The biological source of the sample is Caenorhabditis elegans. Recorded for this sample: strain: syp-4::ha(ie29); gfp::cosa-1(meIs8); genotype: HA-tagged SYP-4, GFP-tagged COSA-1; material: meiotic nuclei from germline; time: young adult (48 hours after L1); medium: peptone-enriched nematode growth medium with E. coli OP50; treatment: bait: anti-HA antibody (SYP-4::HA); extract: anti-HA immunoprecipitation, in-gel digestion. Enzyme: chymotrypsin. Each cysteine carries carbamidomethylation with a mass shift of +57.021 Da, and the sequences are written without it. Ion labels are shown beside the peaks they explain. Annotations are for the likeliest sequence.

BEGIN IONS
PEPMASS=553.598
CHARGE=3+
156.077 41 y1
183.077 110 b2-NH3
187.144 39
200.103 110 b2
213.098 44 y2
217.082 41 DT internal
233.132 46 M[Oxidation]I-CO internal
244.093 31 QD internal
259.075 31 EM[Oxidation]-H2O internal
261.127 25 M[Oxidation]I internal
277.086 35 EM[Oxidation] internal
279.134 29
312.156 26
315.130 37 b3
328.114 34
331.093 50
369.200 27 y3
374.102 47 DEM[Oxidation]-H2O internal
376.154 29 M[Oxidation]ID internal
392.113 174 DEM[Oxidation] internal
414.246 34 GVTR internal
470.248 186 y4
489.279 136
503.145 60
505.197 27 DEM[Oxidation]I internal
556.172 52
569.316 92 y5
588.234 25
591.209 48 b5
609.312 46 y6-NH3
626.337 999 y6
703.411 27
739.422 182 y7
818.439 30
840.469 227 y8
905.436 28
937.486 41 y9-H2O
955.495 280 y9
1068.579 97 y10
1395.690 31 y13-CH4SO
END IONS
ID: AQDEM[Oxidation]IDTIGVTRGH
How sure: 0.99
Molecular formula: C67H111N21O26S | Stretches of unproven order: A1-Q2, E4-M5